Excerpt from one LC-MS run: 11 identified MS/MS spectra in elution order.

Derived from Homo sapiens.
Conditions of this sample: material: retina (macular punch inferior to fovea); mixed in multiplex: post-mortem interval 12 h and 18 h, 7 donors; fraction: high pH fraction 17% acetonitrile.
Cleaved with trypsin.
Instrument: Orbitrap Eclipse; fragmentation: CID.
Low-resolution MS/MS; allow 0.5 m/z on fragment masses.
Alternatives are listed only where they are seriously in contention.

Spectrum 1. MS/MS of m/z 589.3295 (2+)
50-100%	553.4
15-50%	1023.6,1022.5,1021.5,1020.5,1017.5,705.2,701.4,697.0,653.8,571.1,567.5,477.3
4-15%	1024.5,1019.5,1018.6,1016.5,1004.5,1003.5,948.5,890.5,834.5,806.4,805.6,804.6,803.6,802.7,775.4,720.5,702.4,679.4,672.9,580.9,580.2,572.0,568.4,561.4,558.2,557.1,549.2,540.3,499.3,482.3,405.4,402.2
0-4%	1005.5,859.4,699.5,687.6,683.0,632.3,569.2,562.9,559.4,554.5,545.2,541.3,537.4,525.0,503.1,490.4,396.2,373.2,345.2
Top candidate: (tmtpro)-GDTTPNLR (fairly high)
Modified residues: a TMTpro tag on the N-terminus
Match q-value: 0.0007
Precursor neutral mass: 1176.644 Da
Peak assignments: y3 = 402.2 | y4 = 499.3 | y6 = 701.4 | b2 = 477.3 | b4 = 679.4 | b6 = 890.5 | b7 = 1003.5 | y4-NH3 = 482.3 | precursor-H2O++ = 580.2 | y6 isotope = 702.4 | b7 isotope = 1004.5

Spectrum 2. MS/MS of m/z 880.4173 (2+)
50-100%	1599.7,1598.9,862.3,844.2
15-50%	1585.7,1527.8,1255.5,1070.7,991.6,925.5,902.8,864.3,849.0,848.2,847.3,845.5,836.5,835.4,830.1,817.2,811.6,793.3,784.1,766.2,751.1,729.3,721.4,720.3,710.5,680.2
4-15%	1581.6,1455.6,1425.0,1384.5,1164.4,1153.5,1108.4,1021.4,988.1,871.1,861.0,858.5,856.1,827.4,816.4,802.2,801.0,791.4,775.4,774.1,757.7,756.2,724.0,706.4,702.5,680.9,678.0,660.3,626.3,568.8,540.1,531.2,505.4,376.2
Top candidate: (tmtpro)-AEFSGEC(cam)SNLADR (fairly high)
Modified residues: a TMTpro tag on the N-terminus and carbamidomethylation on C7
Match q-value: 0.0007
Precursor neutral mass: 1758.820 Da
Peak assignments: y7 = 835.4 | y9 = 1021.4 | y10 = 1108.4 | y11 = 1255.5 | y12 = 1384.5 | b1 = 376.2 | b2 = 505.4 | b6 = 925.5 | b12 = 1585.7 | y7 isotope = 836.5

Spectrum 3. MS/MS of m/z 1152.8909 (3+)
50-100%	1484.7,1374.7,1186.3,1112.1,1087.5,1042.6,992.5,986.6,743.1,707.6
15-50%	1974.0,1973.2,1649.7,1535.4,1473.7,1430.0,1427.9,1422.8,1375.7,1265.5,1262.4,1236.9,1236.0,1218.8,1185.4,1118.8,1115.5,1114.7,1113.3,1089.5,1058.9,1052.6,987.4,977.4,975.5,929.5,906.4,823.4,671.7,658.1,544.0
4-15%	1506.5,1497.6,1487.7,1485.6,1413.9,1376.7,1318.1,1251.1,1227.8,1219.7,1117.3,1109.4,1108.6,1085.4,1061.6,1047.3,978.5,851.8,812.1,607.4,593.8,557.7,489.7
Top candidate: (tmtpro)-EASAC(cam)PGHVEAAPETTAVSAETGPEVTDAAAR (fairly high)
Modified residues: a TMTpro tag on the N-terminus and carbamidomethylation on C5
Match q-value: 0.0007
Precursor neutral mass: 3455.651 Da
Peak assignments: y9 = 929.5 | y10 = 986.6 | y11 = 1087.5 | y14 = 1374.7 | y15 = 1473.7 | y20 = 1973.2 | y27++ = 1318.1 | b7 = 977.4 | b8 = 1114.7 | b8++ = 557.7 | b9++ = 607.4 | b10++ = 671.7 | b11 = 1413.9 | b11++ = 707.6 | b12 = 1484.7 | b12++ = 743.1 | b15++ = 906.4 | b17++ = 992.5 | b19++ = 1085.4 | b21++ = 1185.4 | b22++ = 1236.0 | b28++ = 1535.4 | b20-H2O++ = 1112.1 | b5 or y17++ = 823.4 | b7 isotope = 978.5 | y10 isotope = 987.4 | y14 isotope = 1375.7 | b12 isotope = 1485.6 | y20 isotope = 1974.0

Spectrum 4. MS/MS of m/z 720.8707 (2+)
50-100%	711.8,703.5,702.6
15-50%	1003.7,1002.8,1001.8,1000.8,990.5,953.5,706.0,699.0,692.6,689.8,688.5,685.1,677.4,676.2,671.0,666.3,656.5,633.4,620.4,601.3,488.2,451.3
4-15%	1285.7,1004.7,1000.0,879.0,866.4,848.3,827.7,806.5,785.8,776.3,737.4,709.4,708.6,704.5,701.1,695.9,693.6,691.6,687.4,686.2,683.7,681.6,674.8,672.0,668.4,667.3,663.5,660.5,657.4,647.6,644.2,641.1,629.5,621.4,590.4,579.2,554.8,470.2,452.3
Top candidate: (ac)-MNSLSEANTK(tmtpro) (high)
Modified residues: acetylation on the N-terminus and a TMTpro tag on K10
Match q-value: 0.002
Precursor neutral mass: 1439.727 Da
Peak assignments: y1 = 451.3 | y3 = 666.3 | y4 = 737.4 | y5 = 866.4 | y6 = 953.5 | b4 = 488.2 | b9 = 990.5 | b4-H2O = 470.2 | precursor-H2O++ = 711.8 | y1 isotope = 452.3 | y3 isotope = 667.3

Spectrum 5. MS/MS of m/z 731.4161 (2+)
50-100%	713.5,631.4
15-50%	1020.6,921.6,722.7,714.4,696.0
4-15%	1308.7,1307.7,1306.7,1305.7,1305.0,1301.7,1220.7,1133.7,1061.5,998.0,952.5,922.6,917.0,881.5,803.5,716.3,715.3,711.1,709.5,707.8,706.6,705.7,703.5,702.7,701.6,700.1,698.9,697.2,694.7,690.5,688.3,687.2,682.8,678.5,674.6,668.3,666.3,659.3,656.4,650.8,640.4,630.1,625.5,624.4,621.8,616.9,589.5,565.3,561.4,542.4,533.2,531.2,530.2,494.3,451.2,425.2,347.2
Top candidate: (tmtpro)-QQLEEELLR (fairly high)
Modified residues: a TMTpro tag on the N-terminus
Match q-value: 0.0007
Precursor neutral mass: 1460.818 Da
Peak assignments: y4 = 530.2 | y5 = 659.3 | y7++ = 451.2 | b2 = 561.4 | b3 = 674.6 | b4 = 803.5 | b6 = 1061.5 | b3-H2O = 656.4 | a2 = 533.2 | precursor-H2O++ = 722.7

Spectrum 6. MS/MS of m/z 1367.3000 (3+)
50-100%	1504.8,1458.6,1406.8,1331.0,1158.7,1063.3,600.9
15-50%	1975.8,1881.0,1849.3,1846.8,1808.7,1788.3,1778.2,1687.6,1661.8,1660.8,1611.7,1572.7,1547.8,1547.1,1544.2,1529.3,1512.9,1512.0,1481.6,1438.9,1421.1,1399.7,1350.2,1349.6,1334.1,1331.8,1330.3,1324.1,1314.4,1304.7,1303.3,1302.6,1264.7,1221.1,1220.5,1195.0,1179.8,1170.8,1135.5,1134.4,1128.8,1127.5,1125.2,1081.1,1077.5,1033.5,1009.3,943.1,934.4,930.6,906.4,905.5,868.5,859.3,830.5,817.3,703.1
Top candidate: (tmtpro)-VGDSVDAEGPAGDSVDAEGPLGDNIQAEGPAGDSVDAEGR (fairly high)
Modified residues: a TMTpro tag on the N-terminus
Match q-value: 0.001
Precursor neutral mass: 4098.878 Da
Peak assignments: y9 = 905.5 | y15 = 1458.6 | y22++ = 1063.3 | y23++ = 1127.5 | y25++ = 1220.5 | y29++ = 1399.7 | y32++ = 1512.0 | y39++ = 1849.3 | b8 = 1077.5 | b9 = 1134.4 | b11 = 1302.6 | b15 = 1660.8 | b17 = 1846.8 | b18 = 1975.8 | b27++ = 1421.1 | y8-H2O = 830.5 | y27-H2O++ = 1304.7 | b6-H2O = 859.3 | b7-H2O = 930.6 | b15 isotope = 1661.8

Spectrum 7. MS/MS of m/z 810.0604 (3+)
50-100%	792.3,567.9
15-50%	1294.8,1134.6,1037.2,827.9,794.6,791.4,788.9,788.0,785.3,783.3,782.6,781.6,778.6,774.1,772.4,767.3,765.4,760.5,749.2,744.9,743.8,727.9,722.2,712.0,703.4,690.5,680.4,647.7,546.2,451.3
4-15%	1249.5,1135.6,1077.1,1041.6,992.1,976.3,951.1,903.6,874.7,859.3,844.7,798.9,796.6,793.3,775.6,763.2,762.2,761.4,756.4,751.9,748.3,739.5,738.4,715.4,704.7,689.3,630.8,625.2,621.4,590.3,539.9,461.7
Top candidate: (tmtpro)-DFLNQEGADPDSIEM(ox)VATR (fairly high)
Modified residues: a TMTpro tag on the N-terminus and oxidation on M15
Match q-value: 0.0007
Precursor neutral mass: 2427.159 Da
Peak assignments: y6 = 722.2 | y10 = 1134.6 | y10++ = 567.9 | y11 = 1249.5 | y13++ = 689.3 | b3 = 680.4 | b4 = 794.6 | b9 = 1294.8 | b15++ = 992.1 | b16++ = 1041.6 | b17++ = 1077.1 | y10 isotope = 1135.6

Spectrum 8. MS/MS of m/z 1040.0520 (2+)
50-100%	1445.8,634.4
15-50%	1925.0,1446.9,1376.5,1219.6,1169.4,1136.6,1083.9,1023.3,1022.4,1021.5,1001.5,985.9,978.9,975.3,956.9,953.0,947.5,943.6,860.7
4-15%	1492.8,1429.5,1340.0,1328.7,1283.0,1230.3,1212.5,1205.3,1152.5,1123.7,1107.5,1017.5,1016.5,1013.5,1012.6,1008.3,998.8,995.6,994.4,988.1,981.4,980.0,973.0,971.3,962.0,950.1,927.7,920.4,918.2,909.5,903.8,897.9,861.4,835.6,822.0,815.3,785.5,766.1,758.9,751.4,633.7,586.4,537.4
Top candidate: (tmtpro)-ITDPEYLPSEQDVLR (fairly high)
Modified residues: a TMTpro tag on the N-terminus
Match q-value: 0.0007
Precursor neutral mass: 2078.089 Da
Peak assignments: y8 = 943.6 | y10 = 1219.6 | y12 = 1445.8 | b3 = 634.4 | b7 = 1136.6 | y12 isotope = 1446.9

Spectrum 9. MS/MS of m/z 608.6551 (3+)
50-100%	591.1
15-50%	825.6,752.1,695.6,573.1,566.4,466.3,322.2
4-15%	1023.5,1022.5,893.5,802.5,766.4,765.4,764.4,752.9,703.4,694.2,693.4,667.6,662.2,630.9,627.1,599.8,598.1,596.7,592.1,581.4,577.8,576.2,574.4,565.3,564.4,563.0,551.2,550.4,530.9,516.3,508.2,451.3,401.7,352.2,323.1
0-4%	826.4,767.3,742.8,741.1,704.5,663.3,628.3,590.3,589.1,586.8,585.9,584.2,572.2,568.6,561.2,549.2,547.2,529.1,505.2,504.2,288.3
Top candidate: (tmtpro)-AQAQVEEAEELFR (fairly high)
Modified residues: a TMTpro tag on the N-terminus
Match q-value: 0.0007
Precursor neutral mass: 1822.943 Da
Peak assignments: y2 = 322.2 | y4 = 564.4 | y5 = 693.4 | y6 = 764.4 | y7 = 893.5 | y8 = 1022.5 | b2 = 504.2 | b4 = 703.4 | b4++ = 352.2 | b5 = 802.5 | b6++ = 466.3 | b7++ = 530.9 | b8++ = 566.4 | b9++ = 630.9 | b10++ = 695.6 | b11++ = 752.1 | b12++ = 825.6 | y5 isotope = 694.2 | b4 isotope = 704.5 | y6 isotope = 765.4 | y8 isotope = 1023.5

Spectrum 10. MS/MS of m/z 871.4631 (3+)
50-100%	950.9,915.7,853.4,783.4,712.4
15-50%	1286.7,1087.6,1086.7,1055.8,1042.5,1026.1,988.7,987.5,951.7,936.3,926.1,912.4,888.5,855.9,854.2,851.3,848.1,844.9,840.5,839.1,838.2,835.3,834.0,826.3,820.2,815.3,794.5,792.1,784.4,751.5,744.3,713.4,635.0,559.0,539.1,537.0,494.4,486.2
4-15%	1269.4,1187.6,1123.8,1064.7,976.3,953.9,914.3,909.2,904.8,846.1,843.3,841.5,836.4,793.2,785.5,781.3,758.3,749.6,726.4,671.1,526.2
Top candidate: (tmtpro)-DPNSAVVVTVGDELEAPEPITR (fairly high)
Modified residues: a TMTpro tag on the N-terminus
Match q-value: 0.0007
Precursor neutral mass: 2611.367 Da
Peak assignments: y4 = 486.2 | y6 = 712.4 | y7 = 783.4 | b6 = 888.5 | b7 = 987.5 | b8 = 1086.7 | b9 = 1187.6 | b10 = 1286.7 | b13++ = 794.5 | b14++ = 851.3 | b15++ = 915.7 | b16++ = 950.9 | y7 isotope = 784.4 | b8 isotope = 1087.6

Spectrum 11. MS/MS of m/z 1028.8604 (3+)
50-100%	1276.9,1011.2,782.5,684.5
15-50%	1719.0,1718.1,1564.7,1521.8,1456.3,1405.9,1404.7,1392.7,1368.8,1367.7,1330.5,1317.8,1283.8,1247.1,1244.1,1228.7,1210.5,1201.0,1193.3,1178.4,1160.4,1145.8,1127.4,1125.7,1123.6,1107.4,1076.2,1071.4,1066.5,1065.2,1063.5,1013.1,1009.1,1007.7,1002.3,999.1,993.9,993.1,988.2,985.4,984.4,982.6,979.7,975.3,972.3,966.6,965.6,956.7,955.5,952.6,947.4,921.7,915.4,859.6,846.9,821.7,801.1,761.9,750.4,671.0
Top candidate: (tmtpro)-SSSALASANLADEPVPDAEPEDGLLGVR (fairly high)
Modified residues: a TMTpro tag on the N-terminus
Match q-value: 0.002
Precursor neutral mass: 3083.559 Da
Peak assignments: y9 = 955.5 | y13 = 1367.7 | y13++ = 684.5 | y15++ = 782.5 | y16++ = 846.9 | b5 = 750.4 | b6 = 821.7 | b8 = 979.7 | b12 = 1392.7 | b13 = 1521.8 | b15 = 1718.1 | b15++ = 859.6 | b17++ = 965.6 | y10-H2O = 1066.5 | b14-H2O++ = 801.1 | y13 isotope = 1368.8 | b15 isotope = 1719.0